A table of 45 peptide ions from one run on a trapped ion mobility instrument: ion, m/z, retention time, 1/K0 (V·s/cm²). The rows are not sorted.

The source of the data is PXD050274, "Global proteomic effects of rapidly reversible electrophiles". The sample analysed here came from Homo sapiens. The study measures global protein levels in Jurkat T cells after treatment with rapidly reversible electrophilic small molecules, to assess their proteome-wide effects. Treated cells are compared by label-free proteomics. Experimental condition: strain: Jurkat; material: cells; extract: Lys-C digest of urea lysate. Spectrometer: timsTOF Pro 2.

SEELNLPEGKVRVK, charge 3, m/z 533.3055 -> 1/K0 0.807, RT 24.3 min
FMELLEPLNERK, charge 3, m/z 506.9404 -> 1/K0 0.801, RT 36.1 min
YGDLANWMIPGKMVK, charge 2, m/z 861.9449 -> 1/K0 1.113, RT 38.3 min
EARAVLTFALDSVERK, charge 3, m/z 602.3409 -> 1/K0 0.905, RT 35.4 min
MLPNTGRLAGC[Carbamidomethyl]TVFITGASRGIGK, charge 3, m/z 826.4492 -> 1/K0 1.074, RT 32.8 min
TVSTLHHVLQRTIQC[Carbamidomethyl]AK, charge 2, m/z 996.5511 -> 1/K0 1.235, RT 24.3 min
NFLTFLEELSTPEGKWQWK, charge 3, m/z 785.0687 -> 1/K0 0.920, RT 54.4 min
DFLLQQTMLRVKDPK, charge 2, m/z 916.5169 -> 1/K0 1.188, RT 34.6 min
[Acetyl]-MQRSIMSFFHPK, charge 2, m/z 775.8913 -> 1/K0 1.090, RT 40.7 min
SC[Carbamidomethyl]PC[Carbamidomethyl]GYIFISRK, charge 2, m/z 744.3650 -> 1/K0 1.054, RT 28.0 min
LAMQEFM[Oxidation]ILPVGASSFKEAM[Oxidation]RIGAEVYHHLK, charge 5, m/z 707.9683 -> 1/K0 0.942, RT 50.3 min
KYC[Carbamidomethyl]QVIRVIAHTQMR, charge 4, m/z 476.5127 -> 1/K0 0.807, RT 24.5 min
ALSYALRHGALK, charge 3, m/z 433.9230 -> 1/K0 0.729, RT 21.7 min
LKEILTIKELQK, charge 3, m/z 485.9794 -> 1/K0 0.808, RT 27.9 min
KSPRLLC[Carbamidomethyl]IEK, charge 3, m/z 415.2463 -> 1/K0 0.756, RT 21.1 min
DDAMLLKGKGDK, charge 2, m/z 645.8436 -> 1/K0 0.958, RT 18.6 min
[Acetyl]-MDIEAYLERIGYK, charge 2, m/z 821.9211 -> 1/K0 1.102, RT 49.3 min
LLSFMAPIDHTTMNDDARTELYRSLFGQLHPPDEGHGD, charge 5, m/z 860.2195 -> 1/K0 1.020, RT 44.6 min
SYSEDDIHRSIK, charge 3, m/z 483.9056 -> 1/K0 0.733, RT 18.4 min
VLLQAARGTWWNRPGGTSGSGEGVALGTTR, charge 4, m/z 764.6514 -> 1/K0 1.029, RT 31.6 min
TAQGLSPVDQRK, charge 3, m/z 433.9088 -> 1/K0 0.747, RT 17.0 min
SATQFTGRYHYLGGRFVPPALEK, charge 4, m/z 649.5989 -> 1/K0 0.954, RT 30.9 min
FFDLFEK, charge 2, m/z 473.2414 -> 1/K0 0.797, RT 40.7 min
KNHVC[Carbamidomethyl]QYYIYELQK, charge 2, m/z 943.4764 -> 1/K0 1.126, RT 26.5 min
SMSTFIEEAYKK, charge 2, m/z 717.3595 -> 1/K0 1.037, RT 30.9 min
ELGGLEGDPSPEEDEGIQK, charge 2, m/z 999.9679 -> 1/K0 1.117, RT 28.2 min
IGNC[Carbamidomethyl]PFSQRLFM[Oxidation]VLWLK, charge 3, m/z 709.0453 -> 1/K0 0.906, RT 47.3 min
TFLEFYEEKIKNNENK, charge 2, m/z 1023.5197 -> 1/K0 1.216, RT 33.2 min
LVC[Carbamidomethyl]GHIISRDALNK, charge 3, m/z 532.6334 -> 1/K0 0.845, RT 22.4 min
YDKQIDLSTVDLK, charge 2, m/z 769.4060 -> 1/K0 1.058, RT 29.8 min
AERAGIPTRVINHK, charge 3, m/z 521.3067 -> 1/K0 0.848, RT 17.2 min
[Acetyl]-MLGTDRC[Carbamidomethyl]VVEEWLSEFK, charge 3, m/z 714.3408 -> 1/K0 0.925, RT 54.9 min
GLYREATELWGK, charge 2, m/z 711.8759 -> 1/K0 1.005, RT 31.4 min
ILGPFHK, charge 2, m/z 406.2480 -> 1/K0 0.777, RT 23.5 min
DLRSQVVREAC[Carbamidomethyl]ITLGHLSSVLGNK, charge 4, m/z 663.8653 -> 1/K0 0.913, RT 47.4 min
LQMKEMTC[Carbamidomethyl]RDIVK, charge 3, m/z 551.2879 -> 1/K0 0.826, RT 23.5 min
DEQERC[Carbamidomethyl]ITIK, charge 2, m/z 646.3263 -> 1/K0 0.925, RT 19.7 min
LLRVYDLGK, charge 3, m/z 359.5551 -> 1/K0 0.725, RT 27.9 min
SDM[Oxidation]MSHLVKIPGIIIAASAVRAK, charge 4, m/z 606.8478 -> 1/K0 0.918, RT 38.2 min
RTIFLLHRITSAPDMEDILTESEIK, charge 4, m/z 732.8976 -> 1/K0 0.991, RT 39.7 min
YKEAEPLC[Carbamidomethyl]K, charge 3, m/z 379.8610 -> 1/K0 0.755, RT 16.8 min
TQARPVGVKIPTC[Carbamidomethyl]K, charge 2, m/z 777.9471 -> 1/K0 1.039, RT 20.7 min
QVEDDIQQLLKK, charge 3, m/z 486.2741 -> 1/K0 0.782, RT 33.0 min
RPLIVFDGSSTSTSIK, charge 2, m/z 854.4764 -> 1/K0 1.107, RT 30.6 min
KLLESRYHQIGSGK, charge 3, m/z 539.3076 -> 1/K0 0.833, RT 17.2 min